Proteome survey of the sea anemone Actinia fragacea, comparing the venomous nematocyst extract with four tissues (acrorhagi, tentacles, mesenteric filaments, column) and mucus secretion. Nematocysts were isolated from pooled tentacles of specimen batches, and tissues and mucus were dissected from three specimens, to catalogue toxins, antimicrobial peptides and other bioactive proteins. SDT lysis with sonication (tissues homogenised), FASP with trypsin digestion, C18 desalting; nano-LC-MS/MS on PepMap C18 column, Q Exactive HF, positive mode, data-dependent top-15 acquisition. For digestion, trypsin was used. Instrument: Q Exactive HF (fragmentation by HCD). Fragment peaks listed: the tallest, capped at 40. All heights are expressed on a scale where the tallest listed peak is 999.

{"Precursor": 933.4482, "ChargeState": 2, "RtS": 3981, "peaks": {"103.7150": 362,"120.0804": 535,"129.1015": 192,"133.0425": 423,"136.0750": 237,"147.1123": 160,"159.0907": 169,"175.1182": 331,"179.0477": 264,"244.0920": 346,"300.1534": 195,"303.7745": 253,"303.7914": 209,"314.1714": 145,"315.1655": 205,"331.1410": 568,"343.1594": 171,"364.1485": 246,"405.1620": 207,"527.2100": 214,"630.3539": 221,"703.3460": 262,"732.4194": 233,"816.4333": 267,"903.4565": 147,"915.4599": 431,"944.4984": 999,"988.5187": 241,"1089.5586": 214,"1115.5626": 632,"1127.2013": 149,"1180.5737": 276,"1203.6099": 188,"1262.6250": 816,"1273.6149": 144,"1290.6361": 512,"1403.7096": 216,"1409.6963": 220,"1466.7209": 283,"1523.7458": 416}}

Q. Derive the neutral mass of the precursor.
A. 1864.882 Da [(m/z − 1.00728) × 2].

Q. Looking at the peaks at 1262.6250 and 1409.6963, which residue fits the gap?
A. The gap amounts to 147.0713; the matching residue is phenylalanine (F) at residue mass 147.0684.

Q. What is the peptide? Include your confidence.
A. GADVGGFFGNPDTELLTR
Estimated confidence: 99%
Could also be: n/a

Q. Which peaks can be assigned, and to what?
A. y1 +R (175.1182); y6 (732.4194); y8 +PD (944.4984); y10 +GN (1115.5626); y11 +F (1262.6250); y12 +F (1409.6963); y13 +G (1466.7209); y14 +G (1523.7458); b3 +GAD (244.0920); b4 +V (343.1594); a4 (315.1655); imm(F) (120.0804)